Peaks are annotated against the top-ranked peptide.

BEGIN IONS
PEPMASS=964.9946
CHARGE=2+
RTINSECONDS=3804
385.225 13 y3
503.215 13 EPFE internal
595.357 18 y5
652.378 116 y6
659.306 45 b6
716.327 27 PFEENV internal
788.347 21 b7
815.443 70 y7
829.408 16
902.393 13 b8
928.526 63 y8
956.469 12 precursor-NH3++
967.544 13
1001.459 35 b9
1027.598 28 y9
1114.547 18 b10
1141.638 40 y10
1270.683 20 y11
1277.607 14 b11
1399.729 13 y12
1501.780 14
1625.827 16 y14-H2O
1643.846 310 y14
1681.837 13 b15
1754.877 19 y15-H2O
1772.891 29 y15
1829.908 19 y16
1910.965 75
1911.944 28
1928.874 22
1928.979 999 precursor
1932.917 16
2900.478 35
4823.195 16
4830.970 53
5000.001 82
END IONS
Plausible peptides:
1) VGEPFEENVLYGPLHTK (confidence 0.99)
Modifications: none
Chemical formula: C89H133N21O27
Matched intensity: 84%
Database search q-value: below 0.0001
Measured neutral mass: 1927.975 Da

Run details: Material from Adineta vaga was analysed. Cleavage enzyme: trypsin. Mass spectrometer used: timsTOF Pro.